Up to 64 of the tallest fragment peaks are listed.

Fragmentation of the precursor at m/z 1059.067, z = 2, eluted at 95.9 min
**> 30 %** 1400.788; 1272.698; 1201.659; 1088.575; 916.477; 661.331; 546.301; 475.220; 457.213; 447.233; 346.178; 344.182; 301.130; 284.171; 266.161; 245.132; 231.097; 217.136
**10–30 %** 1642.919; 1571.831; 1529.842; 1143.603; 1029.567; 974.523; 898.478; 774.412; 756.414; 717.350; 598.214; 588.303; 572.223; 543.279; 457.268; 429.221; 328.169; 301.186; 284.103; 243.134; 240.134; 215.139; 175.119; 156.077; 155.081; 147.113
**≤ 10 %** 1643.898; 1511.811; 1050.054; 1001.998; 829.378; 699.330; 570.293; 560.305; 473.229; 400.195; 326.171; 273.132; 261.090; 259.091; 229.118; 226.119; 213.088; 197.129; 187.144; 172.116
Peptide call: MLTELEKALNSIIDVYHK
Probability: 0.99
Close rivals: none in contention
Mods: none | Molecular formula: C95H157N23O29S | Matched intensity: 87% | Bond coverage: 15 of 17 | Observed mass: 2116.119 Da
Explained peaks: 147.113: y1; 187.144: int(LT-CO); 197.129: int(LT-H2O); 213.088: int(TE-H2O); 215.139: int(LT); 217.136: a2; 229.118: int(ID); 231.097: int(TE); 243.134: int(EL); 245.132: b2; 266.161: y2-H2O; 273.132: int(YH-CO); 284.171: y2; 301.130: int(YH); 326.171: int(LTE-H2O); 328.169: b3-H2O; 344.182: int(LTE); 346.178: b3; 400.195: int(VYH); 429.221: y3-H2O; 447.233: y3; 457.213: b4-H2O; 457.268: int(LTEL); 475.220: b4; 546.301: y4; 570.293: b5-H2O; 588.303: b5; 661.331: y5; 699.330: b6-H2O; 717.350: b6; 756.414: y6-H2O; 774.412: y6; 898.478: b8-H2O; 916.477: b8; 974.523: y8; 1029.567: b9; 1050.054: precursor-H2O(2+); 1088.575: y9; 1143.603: b10; 1201.659: y10; 1272.698: y11; 1400.788: y12; 1511.811: y13-H2O; 1529.842: y13; 1571.831: b14; 1642.919: y14

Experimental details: The sample comes from Homo sapiens. Sample details: clinical group: rheumatoid arthritis; material: CD14+ monocytes; method: LC-MS/MS Q Exactive. The proteins had been digested by trypsin. Which fragmentation method? HCD.